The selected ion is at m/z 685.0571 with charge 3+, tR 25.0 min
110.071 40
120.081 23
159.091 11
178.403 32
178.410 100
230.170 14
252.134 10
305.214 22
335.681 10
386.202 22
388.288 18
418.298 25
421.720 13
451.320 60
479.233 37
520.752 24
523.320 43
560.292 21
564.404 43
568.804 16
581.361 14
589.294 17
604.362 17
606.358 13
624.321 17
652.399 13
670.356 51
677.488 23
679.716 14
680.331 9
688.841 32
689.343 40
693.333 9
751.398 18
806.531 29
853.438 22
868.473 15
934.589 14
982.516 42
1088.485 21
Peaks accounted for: 110.071 imm. H | 305.214 whole tag | 418.298 b1 | 451.320 y1 | 560.292 b7^2 | 564.404 y2 | 581.361 b2 | 624.321 b8^2 | 652.399 b3 | 677.488 y3 | 680.331 b9-17^2 | 688.841 b9^2 | 689.343 b9^2 13C | 806.531 y4 | 868.473 b5 | 934.589 y5 | 982.516 b6
Likeliest peptide: (tmtpro)-LYASENHQEILK(tmtpro)
How sure: secure
PTMs: a TMTpro tag on the N-terminus and a TMTpro tag on K12 | Precursor error: -0.3 ppm | Share of listed intensity explained: 45% | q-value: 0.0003 | Measured neutral mass: 2052.149 Da

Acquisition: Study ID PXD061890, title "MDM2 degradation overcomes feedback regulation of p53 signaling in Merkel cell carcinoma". Origin (species): Homo sapiens. For digestion, trypsin was used. Tandem mass spectra were obtained on Orbitrap Fusion Lumos by means of HCD fragmentation.